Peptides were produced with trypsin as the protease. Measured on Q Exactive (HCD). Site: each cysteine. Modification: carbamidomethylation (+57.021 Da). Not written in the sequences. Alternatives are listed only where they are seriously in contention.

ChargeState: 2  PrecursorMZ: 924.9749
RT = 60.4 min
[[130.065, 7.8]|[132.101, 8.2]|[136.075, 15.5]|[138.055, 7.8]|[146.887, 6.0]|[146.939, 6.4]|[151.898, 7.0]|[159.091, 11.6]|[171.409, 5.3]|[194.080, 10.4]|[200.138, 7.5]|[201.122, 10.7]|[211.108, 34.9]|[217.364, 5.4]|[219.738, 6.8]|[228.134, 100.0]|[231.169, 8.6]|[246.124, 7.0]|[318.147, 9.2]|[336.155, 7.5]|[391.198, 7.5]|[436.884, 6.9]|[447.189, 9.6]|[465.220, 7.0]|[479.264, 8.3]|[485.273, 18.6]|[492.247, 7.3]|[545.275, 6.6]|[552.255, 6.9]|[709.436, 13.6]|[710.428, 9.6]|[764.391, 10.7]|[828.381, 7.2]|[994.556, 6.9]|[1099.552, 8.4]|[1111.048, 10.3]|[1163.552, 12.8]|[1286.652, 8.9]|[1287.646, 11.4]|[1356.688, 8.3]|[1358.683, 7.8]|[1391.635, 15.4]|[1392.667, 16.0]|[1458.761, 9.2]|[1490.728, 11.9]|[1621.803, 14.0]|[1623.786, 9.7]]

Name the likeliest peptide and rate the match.
VQYTAYEEGVHLVEVL
Estimated confidence: 99%
Other contenders: n/a

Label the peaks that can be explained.
b2 (228.134); b2-NH3 (211.108); Imm-Y (136.075); y14 (1621.803); y6 (709.436); y11 13C (1287.646); int. YTA-H2O (318.147); y13 (1458.761); y11 (1286.652); y2 (231.169); int. HLVE (479.264); y1 (132.101); int. YTA (336.155); b3 (391.198); a2 (200.138); b4 (492.247); y9 (994.556); b5-H2O (545.275)